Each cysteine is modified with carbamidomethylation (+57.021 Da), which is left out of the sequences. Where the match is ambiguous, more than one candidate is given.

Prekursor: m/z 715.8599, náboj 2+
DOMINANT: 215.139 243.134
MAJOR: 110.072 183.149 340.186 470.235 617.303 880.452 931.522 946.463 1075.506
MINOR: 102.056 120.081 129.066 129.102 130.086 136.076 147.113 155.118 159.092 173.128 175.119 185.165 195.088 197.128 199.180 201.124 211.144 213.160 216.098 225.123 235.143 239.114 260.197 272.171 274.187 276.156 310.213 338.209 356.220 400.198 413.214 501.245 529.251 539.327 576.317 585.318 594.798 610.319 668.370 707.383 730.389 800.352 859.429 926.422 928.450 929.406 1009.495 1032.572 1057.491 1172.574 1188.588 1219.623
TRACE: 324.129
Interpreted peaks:
y1	147.11
y2	276.16
y3	413.21
y4	470.24
y5	617.30
y6	730.39
y7	859.43
y8	946.46
y9	1075.51
y10	1188.59
y10(2+)	594.80
b2	243.13
b3	356.22
y1-H2O	129.10
y1-NH3	130.09
y8-H2O	928.45
y9-H2O	1057.49
y9-H2O(2+)	529.25
b2-H2O	225.12
b3-H2O	338.21
a1	102.06
a2	215.14
int GH	195.09
int GHE	324.13
immonium H	110.07
immonium F	120.08
Peptide: ELIESELFGHEK (near certain, 99%)
Modifications: none | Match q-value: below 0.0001 | Observed mass: 1429.705 Da | Order not fixed by the main ion series: E1-L2

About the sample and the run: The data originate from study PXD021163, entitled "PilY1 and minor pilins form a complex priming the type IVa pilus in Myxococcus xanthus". Species sampled: Myxococcus xanthus DK 1622. Sample details: strain: DK1622 derivative. Proteins were proteolysed with trypsin. The data come from Q Exactive.